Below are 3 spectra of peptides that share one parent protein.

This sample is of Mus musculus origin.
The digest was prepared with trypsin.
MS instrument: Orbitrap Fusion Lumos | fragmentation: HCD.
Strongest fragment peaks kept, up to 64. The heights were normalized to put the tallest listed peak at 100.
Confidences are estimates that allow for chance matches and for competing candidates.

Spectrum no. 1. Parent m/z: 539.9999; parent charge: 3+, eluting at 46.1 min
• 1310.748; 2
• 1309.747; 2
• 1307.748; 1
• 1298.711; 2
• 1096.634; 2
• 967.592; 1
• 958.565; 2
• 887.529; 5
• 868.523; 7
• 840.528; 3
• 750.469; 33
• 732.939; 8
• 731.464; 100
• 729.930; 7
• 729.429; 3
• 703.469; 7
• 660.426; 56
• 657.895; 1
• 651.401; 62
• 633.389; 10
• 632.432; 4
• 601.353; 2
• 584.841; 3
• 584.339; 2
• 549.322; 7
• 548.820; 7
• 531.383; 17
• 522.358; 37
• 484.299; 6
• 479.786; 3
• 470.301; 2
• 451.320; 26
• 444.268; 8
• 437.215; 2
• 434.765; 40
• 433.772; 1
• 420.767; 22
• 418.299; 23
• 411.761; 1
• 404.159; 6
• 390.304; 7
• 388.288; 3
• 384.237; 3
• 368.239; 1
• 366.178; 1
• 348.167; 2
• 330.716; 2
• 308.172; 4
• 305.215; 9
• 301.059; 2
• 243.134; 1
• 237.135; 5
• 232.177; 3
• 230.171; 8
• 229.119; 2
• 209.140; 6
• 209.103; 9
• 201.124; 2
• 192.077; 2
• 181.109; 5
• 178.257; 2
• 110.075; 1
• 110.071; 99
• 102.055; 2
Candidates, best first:
* (+304.21)-ILEAHVEAK(+304.21) (near certain, 99%)
Fragment ions: {"b4": 731.464, "H immonium": 110.071, "y3": 651.401, "b3": 660.426, "b5++": 434.765, "y2": 522.358, "y4": 750.469, "y1": 451.320, "b1": 418.299, "b2": 531.383, "y3-H2O": 633.389, "whole tag": 305.215, "int(AH)": 209.103, "y5++": 444.268, "b7++ M+1": 549.322, "b7++": 548.820, "a1": 390.304, "a4": 703.469, "b5": 868.523, "int(HV-CO)": 209.140, "b6++": 484.299, "int(AH-CO)": 181.109, "int(HV)": 237.135, "y5": 887.529, "a3": 632.432, "int(AHV)": 308.172, "a5": 840.528, "y6++": 479.786, "int(EAHV)": 437.215, "int(HVE-H2O)": 348.167, "int(VE-CO)": 201.124, "int(VE)": 229.119, "y6": 958.565, "b7": 1096.634, "E immonium": 102.055, "b8++": 584.339, "int(HVE)": 366.178, "b6": 967.592, "int(LE)": 243.134}

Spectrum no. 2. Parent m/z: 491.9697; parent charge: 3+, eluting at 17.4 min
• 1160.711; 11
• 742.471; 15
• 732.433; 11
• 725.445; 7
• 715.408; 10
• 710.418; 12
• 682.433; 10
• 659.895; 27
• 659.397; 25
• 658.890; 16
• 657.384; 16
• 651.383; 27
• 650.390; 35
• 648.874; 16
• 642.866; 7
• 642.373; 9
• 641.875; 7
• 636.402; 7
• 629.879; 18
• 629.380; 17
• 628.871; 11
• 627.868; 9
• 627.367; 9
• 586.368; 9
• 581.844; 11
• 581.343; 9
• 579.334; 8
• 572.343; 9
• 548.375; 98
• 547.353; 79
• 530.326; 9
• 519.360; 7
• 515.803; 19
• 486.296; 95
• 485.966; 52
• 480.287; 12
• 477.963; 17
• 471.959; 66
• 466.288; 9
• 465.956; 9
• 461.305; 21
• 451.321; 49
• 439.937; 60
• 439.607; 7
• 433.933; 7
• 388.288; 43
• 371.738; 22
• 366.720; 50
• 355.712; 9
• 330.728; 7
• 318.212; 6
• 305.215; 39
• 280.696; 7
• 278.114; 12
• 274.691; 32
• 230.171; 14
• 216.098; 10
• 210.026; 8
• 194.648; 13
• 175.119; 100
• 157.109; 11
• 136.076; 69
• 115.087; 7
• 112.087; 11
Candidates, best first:
* (+304.21)-VRGDAGVALRR (near certain, 99%)
Fragment ions: {"y1": 175.119, "precursor-NH3+++": 486.296, "precursor-H2O+++": 485.966, "b4++": 366.720, "whole tag": 305.215, "b10++": 650.390, "y7++": 371.738, "b8++": 515.803, "y7": 742.471, "b7++": 480.287, "b4": 732.433, "y1-H2O": 157.109, "R-NH3 immonium": 112.087, "b4-NH3": 715.408, "b9++": 572.343, "b2++": 280.696, "y7-NH3": 725.445}

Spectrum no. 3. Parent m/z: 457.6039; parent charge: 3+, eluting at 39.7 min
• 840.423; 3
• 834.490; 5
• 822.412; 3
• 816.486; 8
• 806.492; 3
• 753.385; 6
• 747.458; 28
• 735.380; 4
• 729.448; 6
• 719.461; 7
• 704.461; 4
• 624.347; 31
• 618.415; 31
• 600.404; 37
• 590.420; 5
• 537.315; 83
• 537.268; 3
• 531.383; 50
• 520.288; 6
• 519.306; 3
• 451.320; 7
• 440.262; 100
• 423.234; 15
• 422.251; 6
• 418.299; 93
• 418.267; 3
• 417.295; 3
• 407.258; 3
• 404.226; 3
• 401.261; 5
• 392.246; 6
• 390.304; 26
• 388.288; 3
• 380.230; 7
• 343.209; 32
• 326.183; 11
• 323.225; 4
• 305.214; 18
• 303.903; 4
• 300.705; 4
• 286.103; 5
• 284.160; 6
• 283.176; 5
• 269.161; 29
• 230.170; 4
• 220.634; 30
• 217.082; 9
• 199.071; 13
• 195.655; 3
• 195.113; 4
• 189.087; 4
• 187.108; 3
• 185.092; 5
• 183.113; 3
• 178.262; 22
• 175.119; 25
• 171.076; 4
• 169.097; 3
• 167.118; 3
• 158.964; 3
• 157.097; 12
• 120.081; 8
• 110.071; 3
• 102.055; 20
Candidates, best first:
* (+304.21)-ILSESPPPAR (near certain, 99%)
Fragment ions: {"y4": 440.262, "b1": 418.299, "y5": 537.315, "b2": 531.383, "b3-H2O": 600.404, "y3": 343.209, "y6": 624.347, "b3": 618.415, "y4++": 220.634, "y5++": 269.161, "b4": 747.458, "a1": 390.304, "y1": 175.119, "E immonium": 102.055, "whole tag": 305.214, "y4-NH3": 423.234, "int(SE-H2O)": 199.071, "int(SP-CO)": 157.097, "y3-NH3": 326.183, "int(SE)": 217.082, "b5-H2O": 816.486, "a4": 719.461, "b4-H2O": 729.448, "y7": 753.385, "y5-NH3": 520.288, "y4-H2O": 422.251, "a3": 590.420, "b5": 834.490, "int(SP)": 185.092, "y7-H2O": 735.380, "int(SE-CO)": 189.087, "int(PP)": 195.113, "a5": 806.492, "y8-H2O": 822.412, "y8": 840.423, "int(PP-CO)": 167.118, "int(PA)": 169.097}

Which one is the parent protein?
Tripartite motif-containing protein 72 (Trim72, Q1XH17).

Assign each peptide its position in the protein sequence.
VRGDAGVALRR (197-207), ILSESPPPAR (251-260), ILEAHVEAK (390-398).

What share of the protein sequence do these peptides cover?
6%, that is 30 of 477 residues.